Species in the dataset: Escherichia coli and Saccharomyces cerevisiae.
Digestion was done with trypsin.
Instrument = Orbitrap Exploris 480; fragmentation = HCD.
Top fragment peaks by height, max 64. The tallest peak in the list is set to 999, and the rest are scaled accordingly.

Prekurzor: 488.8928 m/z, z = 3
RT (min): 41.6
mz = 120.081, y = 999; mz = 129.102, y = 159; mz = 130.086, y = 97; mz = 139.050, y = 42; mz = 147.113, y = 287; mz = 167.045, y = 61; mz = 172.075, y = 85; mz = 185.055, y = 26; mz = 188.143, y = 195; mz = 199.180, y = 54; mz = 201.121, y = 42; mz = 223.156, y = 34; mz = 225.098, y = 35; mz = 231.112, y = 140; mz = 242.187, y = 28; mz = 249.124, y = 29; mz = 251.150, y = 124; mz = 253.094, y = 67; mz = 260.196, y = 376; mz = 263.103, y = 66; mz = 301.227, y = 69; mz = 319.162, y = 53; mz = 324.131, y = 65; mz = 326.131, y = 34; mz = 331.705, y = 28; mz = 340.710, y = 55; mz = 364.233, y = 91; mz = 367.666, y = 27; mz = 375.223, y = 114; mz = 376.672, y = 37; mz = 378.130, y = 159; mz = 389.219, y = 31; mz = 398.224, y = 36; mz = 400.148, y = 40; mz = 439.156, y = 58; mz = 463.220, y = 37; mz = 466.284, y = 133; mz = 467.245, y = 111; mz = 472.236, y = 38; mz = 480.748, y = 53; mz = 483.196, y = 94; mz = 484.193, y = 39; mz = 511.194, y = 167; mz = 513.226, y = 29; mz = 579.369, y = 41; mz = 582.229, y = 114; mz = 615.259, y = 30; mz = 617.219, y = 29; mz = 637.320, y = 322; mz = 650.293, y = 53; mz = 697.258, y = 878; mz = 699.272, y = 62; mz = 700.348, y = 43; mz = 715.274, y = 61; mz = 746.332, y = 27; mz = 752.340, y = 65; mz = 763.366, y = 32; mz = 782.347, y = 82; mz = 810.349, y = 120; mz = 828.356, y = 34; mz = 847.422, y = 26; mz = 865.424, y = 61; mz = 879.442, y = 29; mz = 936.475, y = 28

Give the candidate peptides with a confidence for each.
#1 EFDHADIFDDLK, probability 0.99

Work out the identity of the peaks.
- 147.113: y1 +K
- 260.196: y2 +L
- 375.223: y3 +D
- 637.320: y5 +FD
- 319.162: y5^2
- 865.424: y7 +DI
- 936.475: y8 +A
- 715.274: b6
- 828.356: b7 +I
- 129.102: y1-H2O
- 130.086: y1-NH3
- 242.187: y2-H2O
- 472.236: y4-H2O
- 847.422: y7-H2O
- 511.194: b4-H2O
- 582.229: b5-H2O
- 697.258: b6-H2O
- 810.349: b7-H2O
- 249.124: a2
- 225.098: int DH-CO
- 253.094: int DH
- 263.103: int FD
- 324.131: int DHA
- 378.130: int FDD
- 439.156: int DHAD
- 120.081: immonium F

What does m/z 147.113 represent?
Identity of m/z 147.113: y1 - the last residue (K), charge 1+.

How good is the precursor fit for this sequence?
Theoretical m/z = 488.8929, thus error = -0.2 ppm.